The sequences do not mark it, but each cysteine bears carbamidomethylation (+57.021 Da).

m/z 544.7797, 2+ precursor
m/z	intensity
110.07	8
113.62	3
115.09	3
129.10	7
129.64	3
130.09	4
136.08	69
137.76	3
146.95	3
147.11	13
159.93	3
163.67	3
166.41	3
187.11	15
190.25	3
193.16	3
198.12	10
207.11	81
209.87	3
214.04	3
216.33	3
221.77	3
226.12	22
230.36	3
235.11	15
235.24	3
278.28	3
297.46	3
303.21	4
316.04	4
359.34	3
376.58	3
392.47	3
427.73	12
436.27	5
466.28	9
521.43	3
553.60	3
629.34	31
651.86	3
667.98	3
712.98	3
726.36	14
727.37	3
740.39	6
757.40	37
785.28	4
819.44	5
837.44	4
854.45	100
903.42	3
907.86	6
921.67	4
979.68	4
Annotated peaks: y1 at 147.11; y2 at 303.21; y3 at 466.28; y4 at 629.34; y5 at 757.40; y6 at 854.45; y6^2 at 427.73; b2 at 235.11; y1-18 at 129.10; y1-17 at 130.09; a2 at 207.11; PQ-28 internal at 198.12; PQ internal at 226.12; Imm-Y at 136.08
Suggested sequence: AYPQYYRK
Confidence in the match: 0.99
Modifications: none; Calculated mass: 1087.5451 Da; Bond coverage: 6 of 7; Source protein: Cell surface hyaluronidase CEMIP2 (CEMIP2, Q9UHN6); Location: 1170-1177; Taxon: Homo sapiens; Observed mass: 1087.545 Da

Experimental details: Sample species: Homo sapiens. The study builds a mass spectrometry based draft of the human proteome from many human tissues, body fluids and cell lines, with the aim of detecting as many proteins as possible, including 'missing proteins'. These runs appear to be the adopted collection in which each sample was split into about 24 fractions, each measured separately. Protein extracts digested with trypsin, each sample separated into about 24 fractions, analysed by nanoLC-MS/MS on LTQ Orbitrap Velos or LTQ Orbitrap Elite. Protease used: trypsin. Precursor fragmentation: HCD.